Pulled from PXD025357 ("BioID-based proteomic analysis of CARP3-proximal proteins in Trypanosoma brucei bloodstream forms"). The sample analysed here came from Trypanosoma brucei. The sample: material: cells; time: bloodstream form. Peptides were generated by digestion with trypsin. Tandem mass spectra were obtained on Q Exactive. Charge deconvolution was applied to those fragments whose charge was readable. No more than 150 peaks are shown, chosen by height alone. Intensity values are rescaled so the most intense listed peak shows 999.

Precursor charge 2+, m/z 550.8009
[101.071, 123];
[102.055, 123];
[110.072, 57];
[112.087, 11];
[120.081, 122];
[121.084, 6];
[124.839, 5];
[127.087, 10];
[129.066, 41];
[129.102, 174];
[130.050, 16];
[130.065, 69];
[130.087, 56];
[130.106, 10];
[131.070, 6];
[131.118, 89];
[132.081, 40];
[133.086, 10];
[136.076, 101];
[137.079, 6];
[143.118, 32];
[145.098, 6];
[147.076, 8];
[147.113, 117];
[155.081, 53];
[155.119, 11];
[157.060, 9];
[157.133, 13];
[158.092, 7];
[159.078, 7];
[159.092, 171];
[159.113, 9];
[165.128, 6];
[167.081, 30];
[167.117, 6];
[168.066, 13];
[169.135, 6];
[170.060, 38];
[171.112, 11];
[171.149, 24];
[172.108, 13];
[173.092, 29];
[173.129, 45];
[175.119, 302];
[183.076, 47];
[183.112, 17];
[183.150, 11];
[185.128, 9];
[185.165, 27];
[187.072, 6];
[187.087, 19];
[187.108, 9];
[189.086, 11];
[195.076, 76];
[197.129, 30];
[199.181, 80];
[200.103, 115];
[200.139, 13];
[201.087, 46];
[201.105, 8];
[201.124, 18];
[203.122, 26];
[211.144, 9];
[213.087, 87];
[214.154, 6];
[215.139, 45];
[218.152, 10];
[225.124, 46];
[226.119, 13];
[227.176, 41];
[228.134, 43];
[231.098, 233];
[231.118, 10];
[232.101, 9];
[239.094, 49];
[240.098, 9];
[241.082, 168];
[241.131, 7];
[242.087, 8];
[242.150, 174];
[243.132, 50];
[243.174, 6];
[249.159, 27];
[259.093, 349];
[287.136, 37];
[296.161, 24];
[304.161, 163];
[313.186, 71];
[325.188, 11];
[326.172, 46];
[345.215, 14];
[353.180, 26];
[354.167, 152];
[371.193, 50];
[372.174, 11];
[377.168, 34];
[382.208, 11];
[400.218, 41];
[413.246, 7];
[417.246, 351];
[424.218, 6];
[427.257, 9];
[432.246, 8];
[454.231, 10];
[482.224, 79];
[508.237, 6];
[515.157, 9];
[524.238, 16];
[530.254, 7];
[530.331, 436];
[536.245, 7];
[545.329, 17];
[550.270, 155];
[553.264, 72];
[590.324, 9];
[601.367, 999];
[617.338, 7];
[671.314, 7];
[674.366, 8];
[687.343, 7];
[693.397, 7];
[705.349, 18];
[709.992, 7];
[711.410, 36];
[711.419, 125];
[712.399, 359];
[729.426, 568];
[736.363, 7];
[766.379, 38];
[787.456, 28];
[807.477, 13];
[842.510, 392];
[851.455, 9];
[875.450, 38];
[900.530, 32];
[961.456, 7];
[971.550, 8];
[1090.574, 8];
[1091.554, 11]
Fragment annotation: 175.119 y1 | 304.161 y2 | 417.246 y3 | 530.331 y4 | 601.367 y5 | 729.426 y6 | 842.510 y7 | 971.550 y8 | 259.093 b2 | 372.174 b3 | 158.092 y1-NH3 | 287.136 y2-NH3 | 400.218 y3-NH3 | 711.419 y6-H2O | 712.399 y6-NH3 | 413.246 y7-NH3++ | 241.082 b2-H2O | 354.167 b3-H2O | 482.224 b4-H2O | 553.264 b5-H2O | 102.055 a1 | 231.098 a2 | 157.133 internal AL-CO | 172.108 internal QA-CO | 185.128 internal AL | 199.181 internal LL-CO | 200.103 internal QA | 214.154 internal LQ-CO | 215.139 internal EL-CO | 225.124 internal EL-H2O | 227.176 internal LL | 242.150 internal LQ | 243.132 internal EL | 313.186 internal LQA | 353.180 internal ELQ-H2O | 371.193 internal ELQ | 427.257 internal ALLE | 101.071 Q immonium | 112.087 R-NH3 immonium | 201.105 internal QA isotope | 232.101 a2 isotope | 242.087 b2-H2O isotope
Suggested sequence: EELQALLER
Match probability: 99%
Alternative assignments: none close
Share of listed intensity explained: 68%; Backbone bonds with an ion: 8 of 8; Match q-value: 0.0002